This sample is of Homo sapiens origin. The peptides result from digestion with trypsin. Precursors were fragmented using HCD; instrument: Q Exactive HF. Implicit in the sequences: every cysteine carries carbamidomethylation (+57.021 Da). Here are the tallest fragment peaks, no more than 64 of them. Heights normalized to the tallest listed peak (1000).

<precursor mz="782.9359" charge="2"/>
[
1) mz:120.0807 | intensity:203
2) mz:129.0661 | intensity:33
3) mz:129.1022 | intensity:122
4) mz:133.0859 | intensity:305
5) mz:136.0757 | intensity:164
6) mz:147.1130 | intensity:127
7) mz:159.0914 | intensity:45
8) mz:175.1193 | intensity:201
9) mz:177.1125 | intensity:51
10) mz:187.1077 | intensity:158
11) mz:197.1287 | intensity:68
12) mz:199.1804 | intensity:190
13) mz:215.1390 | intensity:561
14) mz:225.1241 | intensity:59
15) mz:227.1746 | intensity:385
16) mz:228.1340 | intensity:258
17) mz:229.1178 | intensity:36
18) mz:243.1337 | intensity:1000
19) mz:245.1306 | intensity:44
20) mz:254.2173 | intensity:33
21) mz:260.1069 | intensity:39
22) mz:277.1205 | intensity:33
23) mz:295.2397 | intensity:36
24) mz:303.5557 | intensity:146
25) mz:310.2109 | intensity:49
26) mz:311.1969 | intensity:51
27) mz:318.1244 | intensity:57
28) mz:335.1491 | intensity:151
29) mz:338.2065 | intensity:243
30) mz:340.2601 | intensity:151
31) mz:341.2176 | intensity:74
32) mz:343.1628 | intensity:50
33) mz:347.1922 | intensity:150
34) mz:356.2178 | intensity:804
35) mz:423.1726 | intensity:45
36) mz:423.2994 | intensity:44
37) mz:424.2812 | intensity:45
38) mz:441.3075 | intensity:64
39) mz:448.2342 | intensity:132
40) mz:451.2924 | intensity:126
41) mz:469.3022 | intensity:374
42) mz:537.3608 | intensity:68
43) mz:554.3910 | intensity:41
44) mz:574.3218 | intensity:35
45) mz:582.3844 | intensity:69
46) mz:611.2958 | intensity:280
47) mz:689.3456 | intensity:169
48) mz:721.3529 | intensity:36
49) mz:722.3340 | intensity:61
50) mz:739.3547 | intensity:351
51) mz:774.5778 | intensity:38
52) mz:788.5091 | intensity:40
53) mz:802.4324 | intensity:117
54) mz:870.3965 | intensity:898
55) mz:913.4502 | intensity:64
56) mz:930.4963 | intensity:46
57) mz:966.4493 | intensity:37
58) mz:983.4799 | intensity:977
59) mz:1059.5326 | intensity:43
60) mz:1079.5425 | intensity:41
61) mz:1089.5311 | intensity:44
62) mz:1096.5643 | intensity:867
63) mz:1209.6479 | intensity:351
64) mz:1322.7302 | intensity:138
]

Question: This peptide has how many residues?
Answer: The peptide has 12 residues.

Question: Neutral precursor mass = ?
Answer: In daltons, 1563.857, from (m/z − 1.00728) × 2.

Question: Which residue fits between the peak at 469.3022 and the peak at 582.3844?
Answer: Gap 113.0822: leucine or isoleucine (L/I), residue mass 113.0841.

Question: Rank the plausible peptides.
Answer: {"ELLLLLMQYLCR": "secure, 99%"}

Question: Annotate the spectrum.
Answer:
175.1193 y1
335.1491 y2
448.2342 y3
611.2958 y4
739.3547 y5
870.3965 y6
983.4799 y7
1096.5643 y8
1209.6479 y9
1322.7302 y10
243.1337 b2
356.2178 b3
469.3022 b4
582.3844 b5
318.1244 y2-17
722.3340 y5-17
966.4493 y7-17
1079.5425 y8-17
225.1241 b2-18
338.2065 b3-18
451.2924 b4-18
215.1390 a2
441.3075 a4
554.3910 a5
199.1804 internal LL-28
227.1746 internal LL
245.1306 internal LM
260.1069 internal MQ
340.2601 internal LLL
423.1726 internal MQY
136.0757 immonium Y

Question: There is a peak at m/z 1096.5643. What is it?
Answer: You are looking at y8 at m/z 1096.5643, which corresponds to the last 8 residues (LLMQYLCR), charge 1+.

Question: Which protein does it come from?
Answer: Adipocyte enhancer-binding protein 1 (AEBP1, Q8IUX7), residues 633 to 644.

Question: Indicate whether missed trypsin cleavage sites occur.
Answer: There are none.